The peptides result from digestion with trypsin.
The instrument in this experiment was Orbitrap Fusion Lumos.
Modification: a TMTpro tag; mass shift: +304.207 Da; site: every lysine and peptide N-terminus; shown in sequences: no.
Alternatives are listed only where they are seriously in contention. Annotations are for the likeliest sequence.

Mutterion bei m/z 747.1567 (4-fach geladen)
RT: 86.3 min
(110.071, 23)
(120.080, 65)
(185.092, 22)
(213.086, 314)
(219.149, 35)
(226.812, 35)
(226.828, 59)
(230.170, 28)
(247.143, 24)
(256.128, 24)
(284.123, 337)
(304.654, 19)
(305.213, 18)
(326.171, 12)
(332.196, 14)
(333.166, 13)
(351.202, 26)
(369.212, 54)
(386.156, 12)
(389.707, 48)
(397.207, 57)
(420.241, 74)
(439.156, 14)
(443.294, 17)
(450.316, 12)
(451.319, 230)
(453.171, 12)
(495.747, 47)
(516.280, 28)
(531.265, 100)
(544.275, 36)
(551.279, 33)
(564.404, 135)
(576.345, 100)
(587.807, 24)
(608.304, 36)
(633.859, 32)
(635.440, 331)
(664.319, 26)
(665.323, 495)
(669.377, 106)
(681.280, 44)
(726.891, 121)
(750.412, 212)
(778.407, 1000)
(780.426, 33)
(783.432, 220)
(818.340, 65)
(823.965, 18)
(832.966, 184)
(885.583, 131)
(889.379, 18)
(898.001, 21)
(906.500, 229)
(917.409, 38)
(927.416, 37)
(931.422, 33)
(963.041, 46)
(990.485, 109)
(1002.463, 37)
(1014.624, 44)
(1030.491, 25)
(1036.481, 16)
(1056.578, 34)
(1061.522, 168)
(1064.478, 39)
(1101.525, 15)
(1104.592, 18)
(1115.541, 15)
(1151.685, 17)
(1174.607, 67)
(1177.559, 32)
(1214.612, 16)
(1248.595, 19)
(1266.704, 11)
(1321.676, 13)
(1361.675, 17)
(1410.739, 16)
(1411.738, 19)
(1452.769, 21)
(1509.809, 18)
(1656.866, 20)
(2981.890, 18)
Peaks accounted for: y1 +K (451.319), y2 +I (564.404), y3 +A (635.440), y5 +HI (885.583), y5^2+ (443.294), y6 +E (1014.624), y7 +H (1151.685), y7^2+ (576.345), y8 +D (1266.704), y8^2+ (633.859), y9^2+ +A (669.377), y10 +D (1452.769), y10^2+ (726.891), y11^2+ +I (783.432), y12^2+ +V (832.966), y13^2+ +F (906.500), y14^2+ +L (963.041), y17^2+ +PDA (1104.592), b1 +D (420.241), b2 +M (551.279), b3 +G (608.304), b4 +G (665.323), b5 +L (778.407), b7 +PD (990.485), b8 +A (1061.522), b9 +L (1174.607), b10 +F (1321.676), y12-H2O^2+ (823.965), a5 (750.412), internal PD-CO (185.092), internal PD (213.086), internal FV-CO (219.149), internal FV (247.143), internal PDA (284.123), internal LPD (326.171), internal ALF (332.196), internal LPDA (397.207), internal DADH (439.156), internal ADHE (453.171), internal PDALF (544.275), immonium H (110.071), immonium F (120.080), whole tag (305.213)
Assignment: DMGGLPDALFVIDADHEHIAIK (secure, 99%)
Calculated monoisotopic mass: 2984.5927 Da
Precursor mass error: +1.7 ppm
Bonds covered: 19 of 21
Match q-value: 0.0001
Order taken from the database: P6-D7, H18-I19